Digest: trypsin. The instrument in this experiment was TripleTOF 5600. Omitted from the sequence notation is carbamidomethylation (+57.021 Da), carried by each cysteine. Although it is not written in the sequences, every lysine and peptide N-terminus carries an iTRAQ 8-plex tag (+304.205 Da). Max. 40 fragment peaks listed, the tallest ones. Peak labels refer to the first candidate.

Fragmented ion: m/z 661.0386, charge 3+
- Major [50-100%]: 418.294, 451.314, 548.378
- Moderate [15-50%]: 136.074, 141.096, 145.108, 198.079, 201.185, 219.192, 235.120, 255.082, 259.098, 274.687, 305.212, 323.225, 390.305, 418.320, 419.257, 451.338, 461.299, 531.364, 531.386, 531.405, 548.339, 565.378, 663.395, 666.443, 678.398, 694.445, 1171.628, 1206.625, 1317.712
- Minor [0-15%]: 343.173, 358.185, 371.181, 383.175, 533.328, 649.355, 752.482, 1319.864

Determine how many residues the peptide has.
11 amino acid residues.

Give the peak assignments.
136.07 is imm(Y), 274.69 is y2++, 305.21 is tag ion, 390.31 is a1, 418.29 is b1, 451.31 is y1, 531.39 is b2, 548.38 is y2, 663.40 is y3, 666.44 is a3, 694.45 is b3, 1171.63 is b7

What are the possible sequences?
LLYFSENFDPK (high, 99%)

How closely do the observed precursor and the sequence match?
The m/z should be 661.0345 in theory, so the error is +6.1 ppm.